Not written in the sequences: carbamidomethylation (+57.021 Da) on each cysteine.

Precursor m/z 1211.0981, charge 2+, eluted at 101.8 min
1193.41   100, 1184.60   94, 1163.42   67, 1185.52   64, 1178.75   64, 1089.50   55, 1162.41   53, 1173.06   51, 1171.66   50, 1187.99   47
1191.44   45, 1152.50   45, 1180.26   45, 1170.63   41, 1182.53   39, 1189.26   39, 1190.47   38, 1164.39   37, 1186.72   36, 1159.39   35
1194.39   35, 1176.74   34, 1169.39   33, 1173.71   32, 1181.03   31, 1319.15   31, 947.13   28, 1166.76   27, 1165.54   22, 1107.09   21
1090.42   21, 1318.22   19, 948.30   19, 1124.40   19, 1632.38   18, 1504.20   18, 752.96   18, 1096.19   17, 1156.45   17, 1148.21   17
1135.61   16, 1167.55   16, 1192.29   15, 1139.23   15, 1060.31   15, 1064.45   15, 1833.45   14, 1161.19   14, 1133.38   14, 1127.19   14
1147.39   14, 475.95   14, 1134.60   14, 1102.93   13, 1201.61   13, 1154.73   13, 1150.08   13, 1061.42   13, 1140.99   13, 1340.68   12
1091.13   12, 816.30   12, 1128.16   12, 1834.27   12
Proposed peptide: ENPTFSLQSVEEIMQIVEEAK
Posterior probability: 0.90
Chemical formula: C105H169N25O38S
Calculated mass: 2420.1781 Da
Explained intensity: 5%
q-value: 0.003
Neutral mass: 2420.182 Da
Peak annotations: 752.96 is y13²⁺, 816.30 is y7, 1089.50 is y19²⁺

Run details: Protease: trypsin. Method used for fragmentation: CID. Fragment m/z values are accurate only to about 0.5.